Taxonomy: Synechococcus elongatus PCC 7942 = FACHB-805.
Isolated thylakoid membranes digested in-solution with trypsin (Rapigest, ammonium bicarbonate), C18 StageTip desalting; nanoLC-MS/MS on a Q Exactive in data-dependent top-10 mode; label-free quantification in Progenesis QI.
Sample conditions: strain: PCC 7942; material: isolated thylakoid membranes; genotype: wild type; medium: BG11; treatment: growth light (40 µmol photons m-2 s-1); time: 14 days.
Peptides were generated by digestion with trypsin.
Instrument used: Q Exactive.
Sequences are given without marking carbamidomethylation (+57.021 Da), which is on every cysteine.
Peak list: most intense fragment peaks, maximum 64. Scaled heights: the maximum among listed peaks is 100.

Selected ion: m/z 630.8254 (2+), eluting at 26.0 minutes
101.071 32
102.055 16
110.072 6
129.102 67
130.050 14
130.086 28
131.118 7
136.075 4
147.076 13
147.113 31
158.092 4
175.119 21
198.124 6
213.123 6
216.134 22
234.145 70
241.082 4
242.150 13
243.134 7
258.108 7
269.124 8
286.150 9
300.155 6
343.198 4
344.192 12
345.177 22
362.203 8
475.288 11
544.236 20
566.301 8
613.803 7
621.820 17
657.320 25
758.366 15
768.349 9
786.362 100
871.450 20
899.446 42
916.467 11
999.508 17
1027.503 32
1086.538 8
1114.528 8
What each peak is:
- imm. Q, 101.07
- a(1), 102.06
- y(1)-H2O, 129.10
- y(1)-NH3, 130.09
- y(1), 147.11
- y(2)-H2O, 216.13
- y(2), 234.15
- LQ internal, 242.15
- EL internal, 243.13
- b(2)-NH3, 269.12
- b(2), 286.15
- y(3)-H2O, 344.19
- y(3)-NH3, 345.18
- y(3), 362.20
- y(4), 475.29
- b(4), 544.24
- y(9)²⁺, 566.30
- p-H2O²⁺, 621.82
- b(5), 657.32
- a(6), 758.37
- b(6)-H2O, 768.35
- b(6), 786.36
- a(7), 871.45
- b(7), 899.45
- a(8), 999.51
- b(8), 1027.50
- a(9), 1086.54
- b(9), 1114.53
Best hit: EREELELQSK
Match probability: 0.99
Also possible: -
Modified residues: none
Formula: C52H89N15O21
Mass error: +0.4 ppm
Precursor neutral mass: 1259.636 Da
Order not shown by the fragments: none